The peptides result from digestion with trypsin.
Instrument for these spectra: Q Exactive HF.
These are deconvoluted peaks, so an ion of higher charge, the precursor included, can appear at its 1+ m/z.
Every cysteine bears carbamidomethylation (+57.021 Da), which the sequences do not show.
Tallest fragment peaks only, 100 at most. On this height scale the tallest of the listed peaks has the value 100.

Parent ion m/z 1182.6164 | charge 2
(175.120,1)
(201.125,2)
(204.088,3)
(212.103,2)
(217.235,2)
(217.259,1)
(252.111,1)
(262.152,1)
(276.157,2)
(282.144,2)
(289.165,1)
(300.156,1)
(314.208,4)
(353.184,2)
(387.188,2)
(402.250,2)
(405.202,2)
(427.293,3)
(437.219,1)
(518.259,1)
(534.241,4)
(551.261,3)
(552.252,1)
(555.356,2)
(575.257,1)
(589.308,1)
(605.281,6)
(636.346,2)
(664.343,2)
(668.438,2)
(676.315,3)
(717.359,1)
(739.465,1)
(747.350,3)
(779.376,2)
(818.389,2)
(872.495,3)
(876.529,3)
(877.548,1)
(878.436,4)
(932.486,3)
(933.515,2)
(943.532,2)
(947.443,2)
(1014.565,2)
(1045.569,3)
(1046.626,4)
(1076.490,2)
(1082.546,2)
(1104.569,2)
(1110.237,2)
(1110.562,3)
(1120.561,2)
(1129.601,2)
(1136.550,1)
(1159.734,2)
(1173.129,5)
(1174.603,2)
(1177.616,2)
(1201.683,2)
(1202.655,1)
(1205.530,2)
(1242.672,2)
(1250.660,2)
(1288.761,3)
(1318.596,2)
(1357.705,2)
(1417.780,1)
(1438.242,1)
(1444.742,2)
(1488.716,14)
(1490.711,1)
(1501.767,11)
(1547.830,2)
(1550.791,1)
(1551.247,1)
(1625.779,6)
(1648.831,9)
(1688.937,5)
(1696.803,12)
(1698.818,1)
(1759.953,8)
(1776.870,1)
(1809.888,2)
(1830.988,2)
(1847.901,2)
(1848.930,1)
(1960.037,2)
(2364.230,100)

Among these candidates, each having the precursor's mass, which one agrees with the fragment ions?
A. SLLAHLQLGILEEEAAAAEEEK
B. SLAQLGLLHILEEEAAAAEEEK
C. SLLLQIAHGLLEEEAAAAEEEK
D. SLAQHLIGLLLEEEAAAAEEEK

Answer: C
The number of matched b and y ions is 24 for A, 21 for B, 31 for C and 21 for D.

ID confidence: 0.99
Annotation:
  201.125 b2
  276.157 y2
  314.208 b3
  387.188 y3-H2O
  405.202 y3
  427.293 b4
  534.241 y4
  555.356 b5
  605.281 y5
  668.438 b6
  676.315 y6
  739.465 b7
  747.350 y7
  818.389 y8
  876.529 b8
  947.443 y9
  1046.626 b10
  1076.490 y10
  1082.546 y20²⁺
  1159.734 b11
  1205.530 y11
  1288.761 b12
  1318.596 y12
  1417.780 b13
  1488.716 y14
  1625.779 y15
  1688.937 b16
  1696.803 y16
  1759.953 b17
  1809.888 y17
  1830.988 b18
  1960.037 b19
  2364.230 precursor